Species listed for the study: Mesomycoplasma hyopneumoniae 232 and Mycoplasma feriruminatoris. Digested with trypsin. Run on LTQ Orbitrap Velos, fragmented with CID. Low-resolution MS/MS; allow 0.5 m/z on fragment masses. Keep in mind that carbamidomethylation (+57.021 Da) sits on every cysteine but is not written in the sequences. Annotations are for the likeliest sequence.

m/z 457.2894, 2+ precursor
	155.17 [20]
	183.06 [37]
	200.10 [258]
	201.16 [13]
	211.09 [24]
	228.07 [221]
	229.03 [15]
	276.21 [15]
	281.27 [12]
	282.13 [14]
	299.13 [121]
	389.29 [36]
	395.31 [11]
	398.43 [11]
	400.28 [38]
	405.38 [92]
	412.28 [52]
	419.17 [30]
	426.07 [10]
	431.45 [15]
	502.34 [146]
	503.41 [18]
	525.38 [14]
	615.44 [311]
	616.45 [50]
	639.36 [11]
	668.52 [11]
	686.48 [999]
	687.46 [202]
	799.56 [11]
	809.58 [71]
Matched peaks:
y2+: 276.21
y3+: 389.29
y4+: 502.34
y5+: 615.44
y6+: 686.48
y7++: 400.28
b2+: 228.07
b3+: 299.13
b4+: 412.28
b5+: 525.38
b2-NH3+: 211.09
a2+: 200.10
y4+ iso1: 503.41
y5+ iso1: 616.45
y6+ iso1: 687.46
Proposed sequence: NLAIILEK
Posterior probability: 99%
Other possibilities: none close
Molecular formula: C42H76N10O12; Monoisotopic mass: 912.5644 Da; Mass error: -0.2 ppm; Matched intensity: 87%; Bond coverage: 6 of 7; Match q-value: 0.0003; Measured neutral mass: 912.564 Da; Residues whose order the peaks leave open: E7-K8